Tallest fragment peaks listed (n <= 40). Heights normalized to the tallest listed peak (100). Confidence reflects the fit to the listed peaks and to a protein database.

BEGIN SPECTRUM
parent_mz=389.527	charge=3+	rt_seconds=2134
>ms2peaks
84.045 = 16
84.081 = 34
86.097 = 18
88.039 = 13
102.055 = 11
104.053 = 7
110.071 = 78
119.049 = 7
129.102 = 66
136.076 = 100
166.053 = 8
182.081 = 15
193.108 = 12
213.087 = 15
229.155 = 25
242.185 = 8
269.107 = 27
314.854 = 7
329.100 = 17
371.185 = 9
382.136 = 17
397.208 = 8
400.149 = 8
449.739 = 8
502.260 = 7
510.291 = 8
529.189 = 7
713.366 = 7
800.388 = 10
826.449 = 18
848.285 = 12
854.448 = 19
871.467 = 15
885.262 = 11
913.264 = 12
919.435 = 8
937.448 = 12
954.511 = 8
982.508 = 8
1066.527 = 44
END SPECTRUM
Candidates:
#1 HMMEKIKSY, probability 0.99
Chemical formula: C51H83N13O14S2 | Calculated monoisotopic mass: 1165.5624 Da | Cleavages seen: 7 of 8 | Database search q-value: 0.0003 | Protein: Telomeric repeat-binding factor 1 (TERF1, P54274) | Protein's organism: Homo sapiens | Residues whose order the peaks leave open: H1-M2
Explained peaks: Imm-E-H2O at 84.045, Imm-K-NH3 at 84.081, Imm-L/I at 86.097, Imm-E at 102.055, Imm-M at 104.053, Imm-H at 110.071, Imm-Y at 136.076, y1 at 182.081, internal KI at 242.185, b2 at 269.107, b3-H2O at 382.136, y3 at 397.208, b3 at 400.149, b7(2+) at 449.739, y4 at 510.291, b4 at 529.189

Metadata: The sample material stems from Homo sapiens. Recorded for this sample: extract: MHC class I immunoprecipitated peptides. No digest: the peptides were measured without adding a protease. The instrument was orbitrap.